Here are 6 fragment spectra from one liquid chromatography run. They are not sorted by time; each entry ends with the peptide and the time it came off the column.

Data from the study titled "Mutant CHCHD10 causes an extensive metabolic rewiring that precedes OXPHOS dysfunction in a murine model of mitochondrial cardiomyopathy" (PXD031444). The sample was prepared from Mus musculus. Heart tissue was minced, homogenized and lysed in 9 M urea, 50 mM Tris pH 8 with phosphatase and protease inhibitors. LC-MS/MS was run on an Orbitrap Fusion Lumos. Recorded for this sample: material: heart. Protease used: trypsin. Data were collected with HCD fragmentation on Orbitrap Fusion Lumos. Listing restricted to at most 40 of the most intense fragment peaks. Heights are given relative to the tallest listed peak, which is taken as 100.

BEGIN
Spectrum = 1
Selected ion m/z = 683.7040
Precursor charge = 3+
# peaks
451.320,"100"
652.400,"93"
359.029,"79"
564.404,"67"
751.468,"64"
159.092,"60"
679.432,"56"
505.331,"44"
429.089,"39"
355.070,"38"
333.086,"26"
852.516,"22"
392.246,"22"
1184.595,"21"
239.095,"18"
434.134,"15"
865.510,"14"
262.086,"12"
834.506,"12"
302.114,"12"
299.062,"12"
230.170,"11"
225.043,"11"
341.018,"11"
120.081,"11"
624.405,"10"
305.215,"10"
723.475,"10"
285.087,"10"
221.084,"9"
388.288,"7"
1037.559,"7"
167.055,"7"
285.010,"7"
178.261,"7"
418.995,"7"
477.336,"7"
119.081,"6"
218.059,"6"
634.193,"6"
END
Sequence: [TMTpro]-SIFVTC[Carbamidomethyl]GDWDLK[TMTpro]
Probability correct: 99%
Fragment annotation:
| m/z | ion |
|---|---|
| 120.081 | imm F |
| 159.092 | imm W |
| 218.059 | int. C[Carbamidomethyl]G |
| 262.086 | int. TC[Carbamidomethyl] |
| 302.114 | int. DW |
| 305.215 | cleaved tag |
| 333.086 | int. C[Carbamidomethyl]GD |
| 392.246 | b_1 |
| 434.134 | int. TC[Carbamidomethyl]GD |
| 451.320 | y_1 |
| 477.336 | a_2 |
| 505.331 | b_2 |
| 564.404 | y_2 |
| 624.405 | a_3 |
| 652.400 | b_3 |
| 679.432 | y_3 |
| 723.475 | a_4 |
| 751.468 | b_4 |
| 834.506 | b_5-18 |
| 852.516 | b_5 |
| 865.510 | y_4 |
| 1037.559 | y_6 |
| 1184.595 | b_8 |
RT (min): 86.4

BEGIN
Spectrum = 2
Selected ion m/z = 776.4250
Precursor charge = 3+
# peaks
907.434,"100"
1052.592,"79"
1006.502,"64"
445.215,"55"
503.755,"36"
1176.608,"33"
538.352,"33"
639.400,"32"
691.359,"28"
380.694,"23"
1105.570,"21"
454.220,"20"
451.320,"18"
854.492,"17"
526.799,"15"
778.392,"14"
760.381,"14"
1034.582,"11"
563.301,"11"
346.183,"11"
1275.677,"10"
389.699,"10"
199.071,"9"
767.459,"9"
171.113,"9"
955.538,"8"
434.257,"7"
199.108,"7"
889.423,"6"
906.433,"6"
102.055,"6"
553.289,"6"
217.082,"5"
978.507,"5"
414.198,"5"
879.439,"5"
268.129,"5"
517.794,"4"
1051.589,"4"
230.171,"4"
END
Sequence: [TMTpro]-EEQSEVVAVPTSQTSK[TMTpro]
Probability correct: 99%
Fragment annotation:
| m/z | ion |
|---|---|
| 102.055 | imm E |
| 171.113 | int. VA |
| 199.071 | int. SE-18 |
| 199.108 | int. PT |
| 217.082 | int. SE |
| 414.198 | int. PTSQ |
| 434.257 | b_1 |
| 451.320 | y_1 |
| 517.794 | y_7-18^2 |
| 526.799 | y_7^2 |
| 538.352 | y_2 |
| 563.301 | b_2 |
| 639.400 | y_3 |
| 691.359 | b_3 |
| 760.381 | b_4-18 |
| 767.459 | y_4 |
| 778.392 | b_4 |
| 854.492 | y_5 |
| 879.439 | a_5 |
| 889.423 | b_5-18 |
| 907.434 | b_5 |
| 955.538 | y_6 |
| 978.507 | a_6 |
| 1006.502 | b_6 |
| 1034.582 | y_7-18 |
| 1052.592 | y_7 |
| 1105.570 | b_7 |
| 1176.608 | b_8 |
| 1275.677 | b_9 |
RT (min): 42.0

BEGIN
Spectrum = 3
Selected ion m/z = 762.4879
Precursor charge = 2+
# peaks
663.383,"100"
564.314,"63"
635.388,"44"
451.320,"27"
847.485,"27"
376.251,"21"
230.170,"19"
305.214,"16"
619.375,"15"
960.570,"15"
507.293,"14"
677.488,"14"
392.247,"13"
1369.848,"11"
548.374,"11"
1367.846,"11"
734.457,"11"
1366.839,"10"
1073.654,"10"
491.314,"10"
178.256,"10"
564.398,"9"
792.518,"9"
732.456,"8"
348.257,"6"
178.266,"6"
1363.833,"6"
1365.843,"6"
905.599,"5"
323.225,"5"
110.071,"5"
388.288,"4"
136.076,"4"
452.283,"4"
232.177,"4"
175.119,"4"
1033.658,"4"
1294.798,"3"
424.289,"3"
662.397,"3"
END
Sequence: [TMTpro]-SVQIDLLK[TMTpro]
Probability correct: 99%
Fragment annotation:
| m/z | ion |
|---|---|
| 305.214 | cleaved tag |
| 392.247 | b_1 |
| 451.320 | y_1 |
| 491.314 | b_2 |
| 619.375 | b_3 |
| 677.488 | y_3 |
| 732.456 | b_4 |
| 792.518 | y_4 |
| 847.485 | b_5 |
| 905.599 | y_5 |
| 960.570 | b_6 |
| 1033.658 | y_6 |
| 1073.654 | b_7 |
RT (min): 71.0

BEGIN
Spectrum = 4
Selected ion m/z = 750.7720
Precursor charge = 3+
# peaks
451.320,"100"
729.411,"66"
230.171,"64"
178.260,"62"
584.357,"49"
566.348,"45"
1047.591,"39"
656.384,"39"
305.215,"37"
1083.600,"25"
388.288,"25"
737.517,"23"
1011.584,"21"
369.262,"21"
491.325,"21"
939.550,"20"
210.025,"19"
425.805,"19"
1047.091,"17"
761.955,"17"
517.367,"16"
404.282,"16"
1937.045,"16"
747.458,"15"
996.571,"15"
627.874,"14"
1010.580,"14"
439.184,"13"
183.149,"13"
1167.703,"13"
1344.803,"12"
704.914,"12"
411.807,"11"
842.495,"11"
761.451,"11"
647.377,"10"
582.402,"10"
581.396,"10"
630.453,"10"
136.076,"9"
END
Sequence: [TMTpro]-K[TMTpro]IMADSGPIYDK[TMTpro]
Probability correct: 99%
Fragment annotation:
| m/z | ion |
|---|---|
| 136.076 | imm Y |
| 305.215 | cleaved tag |
| 369.262 | b_1^2 |
| 425.805 | b_2^2 |
| 451.320 | y_1 |
| 491.325 | b_3^2 |
| 566.348 | y_2 |
| 584.357 | b_5^2 |
| 627.874 | b_6^2 |
| 647.377 | b_7-18^2 |
| 656.384 | b_7^2 |
| 704.914 | b_8^2 |
| 729.411 | y_3 |
| 737.517 | b_1 |
| 761.451 | b_9^2 |
| 761.955 | b_9^2 13C |
| 842.495 | y_4 |
| 939.550 | y_5 |
| 996.571 | y_6 |
| 1083.600 | y_7 |
| 1167.703 | b_5 |
RT (min): 53.5

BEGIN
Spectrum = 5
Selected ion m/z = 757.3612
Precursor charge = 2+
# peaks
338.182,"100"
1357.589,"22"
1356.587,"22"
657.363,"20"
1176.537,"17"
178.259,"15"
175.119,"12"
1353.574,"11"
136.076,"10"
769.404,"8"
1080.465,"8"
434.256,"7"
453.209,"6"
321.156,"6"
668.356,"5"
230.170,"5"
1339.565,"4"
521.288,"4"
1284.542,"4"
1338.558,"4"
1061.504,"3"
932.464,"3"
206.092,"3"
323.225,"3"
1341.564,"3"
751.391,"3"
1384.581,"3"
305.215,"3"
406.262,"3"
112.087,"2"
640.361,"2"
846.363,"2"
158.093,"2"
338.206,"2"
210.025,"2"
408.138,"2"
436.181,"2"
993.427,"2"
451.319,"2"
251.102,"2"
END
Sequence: [TMTpro]-ESFTYEDYR
Probability correct: 99%
Fragment annotation:
| m/z | ion |
|---|---|
| 112.087 | imm R-17 |
| 136.076 | imm Y |
| 158.093 | y_1-17 |
| 175.119 | y_1 |
| 305.215 | cleaved tag |
| 321.156 | y_2-17 |
| 338.182 | y_2 |
| 406.262 | a_1 |
| 408.138 | int. YED |
| 434.256 | b_1 |
| 436.181 | y_3-17 |
| 453.209 | y_3 |
| 521.288 | b_2 |
| 640.361 | a_3 |
| 668.356 | b_3 |
| 751.391 | b_4-18 |
| 769.404 | b_4 |
| 846.363 | y_6 |
| 932.464 | b_5 |
| 993.427 | y_7 |
| 1061.504 | b_6 |
| 1080.465 | y_8 |
| 1176.537 | b_7 |
RT (min): 40.9

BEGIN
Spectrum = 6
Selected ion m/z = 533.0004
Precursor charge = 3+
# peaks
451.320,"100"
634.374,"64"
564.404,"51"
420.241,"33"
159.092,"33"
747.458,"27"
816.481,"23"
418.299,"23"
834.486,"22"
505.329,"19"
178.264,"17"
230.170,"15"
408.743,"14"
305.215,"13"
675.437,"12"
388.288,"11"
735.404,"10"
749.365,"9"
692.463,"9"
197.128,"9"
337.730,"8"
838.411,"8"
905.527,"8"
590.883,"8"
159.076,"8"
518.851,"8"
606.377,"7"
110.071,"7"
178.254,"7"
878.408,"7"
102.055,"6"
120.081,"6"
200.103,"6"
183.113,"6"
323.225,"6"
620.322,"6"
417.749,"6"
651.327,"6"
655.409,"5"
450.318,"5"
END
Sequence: [TMTpro]-LSELSAQLK[TMTpro]
Probability correct: 99%
Fragment annotation:
| m/z | ion |
|---|---|
| 102.055 | imm E |
| 159.076 | int. SA |
| 200.103 | int. AQ |
| 305.215 | cleaved tag |
| 418.299 | b_1 |
| 451.320 | y_1 |
| 505.329 | b_2 |
| 564.404 | y_2 |
| 606.377 | a_3 |
| 634.374 | b_3 |
| 675.437 | y_3-17 |
| 692.463 | y_3 |
| 747.458 | b_4 |
| 816.481 | b_5-18 |
| 834.486 | b_5 |
| 905.527 | b_6 |
RT (min): 67.7